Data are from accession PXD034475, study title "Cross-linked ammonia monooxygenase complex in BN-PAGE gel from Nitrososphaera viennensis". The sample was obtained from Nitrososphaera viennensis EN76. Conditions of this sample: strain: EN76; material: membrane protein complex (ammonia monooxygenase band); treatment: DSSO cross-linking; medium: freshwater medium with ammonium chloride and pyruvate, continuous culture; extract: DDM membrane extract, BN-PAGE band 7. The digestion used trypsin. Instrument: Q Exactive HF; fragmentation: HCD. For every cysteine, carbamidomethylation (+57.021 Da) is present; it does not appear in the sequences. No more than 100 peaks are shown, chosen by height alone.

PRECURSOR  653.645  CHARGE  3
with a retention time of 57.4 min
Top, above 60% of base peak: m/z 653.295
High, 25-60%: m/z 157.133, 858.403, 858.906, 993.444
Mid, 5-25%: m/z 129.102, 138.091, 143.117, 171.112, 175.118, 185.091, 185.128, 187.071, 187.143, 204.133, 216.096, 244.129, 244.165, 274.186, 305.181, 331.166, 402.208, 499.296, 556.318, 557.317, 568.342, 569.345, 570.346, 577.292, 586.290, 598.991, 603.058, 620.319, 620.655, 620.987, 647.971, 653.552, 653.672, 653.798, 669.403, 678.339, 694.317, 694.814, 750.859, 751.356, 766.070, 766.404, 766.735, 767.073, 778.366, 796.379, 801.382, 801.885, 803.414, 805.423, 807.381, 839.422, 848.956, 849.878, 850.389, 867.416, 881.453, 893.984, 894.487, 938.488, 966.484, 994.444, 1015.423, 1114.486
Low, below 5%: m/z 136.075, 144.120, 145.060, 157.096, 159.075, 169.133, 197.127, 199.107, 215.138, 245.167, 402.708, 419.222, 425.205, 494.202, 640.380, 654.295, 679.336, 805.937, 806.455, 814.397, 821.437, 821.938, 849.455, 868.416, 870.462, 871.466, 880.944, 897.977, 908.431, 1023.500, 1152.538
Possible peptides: unknown
Measured neutral mass: 1957.913 Da